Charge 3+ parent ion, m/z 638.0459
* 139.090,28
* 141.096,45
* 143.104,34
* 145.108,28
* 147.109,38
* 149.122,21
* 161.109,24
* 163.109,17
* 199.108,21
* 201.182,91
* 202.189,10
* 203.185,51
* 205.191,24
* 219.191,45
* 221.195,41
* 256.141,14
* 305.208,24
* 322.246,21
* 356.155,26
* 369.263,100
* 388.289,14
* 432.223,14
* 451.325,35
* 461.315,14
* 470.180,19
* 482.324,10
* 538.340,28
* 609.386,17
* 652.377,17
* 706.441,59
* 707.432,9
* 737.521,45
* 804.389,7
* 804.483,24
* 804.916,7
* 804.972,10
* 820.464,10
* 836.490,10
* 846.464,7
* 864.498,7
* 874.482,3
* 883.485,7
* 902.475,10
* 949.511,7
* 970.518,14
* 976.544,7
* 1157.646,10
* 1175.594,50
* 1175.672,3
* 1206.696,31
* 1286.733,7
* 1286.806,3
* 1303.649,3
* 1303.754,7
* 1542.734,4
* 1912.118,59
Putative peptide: [iTRAQ8plex]-K[iTRAQ8plex]PEENPASK[iTRAQ8plex] [99%]
Theoretical neutral mass: 1911.1194 Da | Precursor error: -1.8 ppm | Matched intensity: 32% | Precursor neutral mass: 1911.116 Da
Fragment ions: 369.26 [b1^2+], 1912.12 [parent], 706.44 [y4], 737.52 [b1], 451.33 [y1], 1206.70 [b5], 538.34 [y2], 609.39 [y3], 652.38 [b6^2+], 1303.75 [b6], 949.51 [y6], 1286.73 [b6-NH3]

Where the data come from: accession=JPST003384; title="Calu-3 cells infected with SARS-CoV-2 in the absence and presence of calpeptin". The analysed material came from Homo sapiens. The sample: strain: Calu-3; material: cells. Proteins were cut into peptides with trypsin. Analysis was carried out on TripleTOF 5600.